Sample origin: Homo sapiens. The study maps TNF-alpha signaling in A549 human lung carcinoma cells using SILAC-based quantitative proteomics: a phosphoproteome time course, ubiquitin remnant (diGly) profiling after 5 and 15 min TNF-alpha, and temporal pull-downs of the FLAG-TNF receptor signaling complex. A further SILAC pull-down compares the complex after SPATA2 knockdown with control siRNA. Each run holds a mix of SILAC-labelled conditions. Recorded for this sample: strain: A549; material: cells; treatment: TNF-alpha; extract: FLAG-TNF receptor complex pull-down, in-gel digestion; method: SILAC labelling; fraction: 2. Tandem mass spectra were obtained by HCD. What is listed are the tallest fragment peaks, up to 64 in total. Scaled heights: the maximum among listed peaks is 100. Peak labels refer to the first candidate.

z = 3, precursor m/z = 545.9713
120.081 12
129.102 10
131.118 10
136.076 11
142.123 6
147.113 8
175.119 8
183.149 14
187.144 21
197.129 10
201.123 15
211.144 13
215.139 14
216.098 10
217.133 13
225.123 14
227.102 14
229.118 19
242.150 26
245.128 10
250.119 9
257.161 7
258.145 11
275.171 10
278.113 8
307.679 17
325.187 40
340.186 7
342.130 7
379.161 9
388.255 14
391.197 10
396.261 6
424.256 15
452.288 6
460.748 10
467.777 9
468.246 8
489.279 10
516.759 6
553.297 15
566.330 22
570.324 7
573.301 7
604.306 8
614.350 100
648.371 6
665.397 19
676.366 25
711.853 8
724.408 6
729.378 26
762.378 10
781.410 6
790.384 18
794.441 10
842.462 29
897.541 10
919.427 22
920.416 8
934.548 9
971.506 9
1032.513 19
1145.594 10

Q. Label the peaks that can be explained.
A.
ion	m/z
y(1)	147.113
y(2)	275.171
y(3)	388.255
y(5)	614.350
y(5)(2+)	307.679
y(6)	729.378
y(7)	842.462
y(8)	971.506
b(2)	242.150
b(4)	452.288
b(5)	566.330
b(6)	665.397
b(7)	794.441
y(1)-18	129.102
y(2)-18	257.161
y(2)-17	258.145
b(2)-17	225.123
b(6)-17	648.371
int(PLN)	325.187
int(PEI)	340.186
int(DPE)	342.130
int(PLNV)	424.256
int(PEIQ)	468.246
int(PLNVE)	553.297

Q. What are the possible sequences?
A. LQPLNVEIDPEIQK
Estimated confidence: 99%
Likely also present: ITNYLLEWDEGKR (3+), giving y(1) 175.119, b(2) 215.139, y(4) 489.279, y(5) 604.306, y(6) 790.384, y(7) 919.427, y(8) 1032.513, y(9) 1145.594